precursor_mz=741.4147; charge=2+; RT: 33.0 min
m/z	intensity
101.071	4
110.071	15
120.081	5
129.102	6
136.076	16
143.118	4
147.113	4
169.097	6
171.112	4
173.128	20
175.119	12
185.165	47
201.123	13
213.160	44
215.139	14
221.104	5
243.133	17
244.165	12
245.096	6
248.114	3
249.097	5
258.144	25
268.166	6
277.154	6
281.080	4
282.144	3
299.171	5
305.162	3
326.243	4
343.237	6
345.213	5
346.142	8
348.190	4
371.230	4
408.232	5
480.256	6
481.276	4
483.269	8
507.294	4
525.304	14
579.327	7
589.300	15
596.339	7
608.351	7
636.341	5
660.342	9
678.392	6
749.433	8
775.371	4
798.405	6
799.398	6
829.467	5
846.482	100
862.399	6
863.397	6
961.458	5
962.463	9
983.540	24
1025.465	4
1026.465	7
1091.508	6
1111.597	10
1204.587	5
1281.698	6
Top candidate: TVGLQHPAVVSAFR
P(correct): 0.99
Close rivals: none close
Elemental formula: C67H108N20O18 | Monoisotopic mass: 1480.8150 Da | Precursor error: -0.1 ppm | Bond coverage: 10 of 13 | Precursor neutral mass: 1480.815 Da
Fragment matches:
  101.071 Q immonium
  110.071 H immonium
  120.081 F immonium
  143.118 int GL-CO
  169.097 int PA
  171.112 int GL
  173.128 a2
  175.119 y1
  201.123 b2
  258.144 b3
  268.166 int PAV
  299.171 int GLQ
  305.162 y2-NH3
  371.230 b4
  480.256 y4
  481.276 b5-H2O
  483.269 y9-H2O(2+)
  525.304 int PAVVSA
  579.327 y5
  608.351 a6
  636.341 b6
  678.392 y6
  749.433 y7
  846.482 y8
  983.540 y9
  1111.597 y10
  1281.698 y12

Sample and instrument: Conditions of this sample: run type: standard. Fragmentation was carried out by HCD. The peptides are synthetic standards.